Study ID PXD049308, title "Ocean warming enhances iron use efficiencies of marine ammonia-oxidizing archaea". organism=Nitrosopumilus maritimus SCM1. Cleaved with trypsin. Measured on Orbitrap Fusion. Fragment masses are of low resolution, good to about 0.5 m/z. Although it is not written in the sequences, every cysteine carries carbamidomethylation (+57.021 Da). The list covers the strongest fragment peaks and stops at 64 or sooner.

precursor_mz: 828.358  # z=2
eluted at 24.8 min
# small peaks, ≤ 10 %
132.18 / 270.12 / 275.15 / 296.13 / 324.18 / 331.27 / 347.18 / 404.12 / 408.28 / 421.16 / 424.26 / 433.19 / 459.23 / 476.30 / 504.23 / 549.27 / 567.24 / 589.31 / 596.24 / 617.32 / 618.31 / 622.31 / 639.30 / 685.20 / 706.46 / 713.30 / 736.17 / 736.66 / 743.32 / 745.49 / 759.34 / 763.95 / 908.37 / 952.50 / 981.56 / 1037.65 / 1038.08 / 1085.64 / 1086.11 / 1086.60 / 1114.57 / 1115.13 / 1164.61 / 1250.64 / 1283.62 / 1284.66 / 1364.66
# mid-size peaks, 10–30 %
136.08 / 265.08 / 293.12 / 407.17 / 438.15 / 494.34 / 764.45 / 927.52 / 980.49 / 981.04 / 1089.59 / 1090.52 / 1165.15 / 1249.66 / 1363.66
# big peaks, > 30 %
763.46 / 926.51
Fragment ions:
y3 331.27
y4 494.34
y7 763.46
y8 926.51
y9 1089.59
y10 1249.66
y11 1363.66
b2 293.12
b3 407.17
b4 567.24
y4-18 476.30
y7-18 745.49
b2-18 275.15
b4-18 549.27
b5-17 713.30
a2 265.08
y8 M+1 927.52
y9 M+1 1090.52
y10 M+1 1250.64
y11 M+1 1364.66
Peptide: YENCYYPGDYALK
Confidence: 99%
Mods: only the fixed ones | Calculated monoisotopic mass: 1654.6974 Da | Explained intensity: 52% | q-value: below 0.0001 | Protein match: Acetate--CoA ligase (Nmar_0701, A9A4A8) | Stretches of unproven order: Y1-E2, P7-D9, A11-K13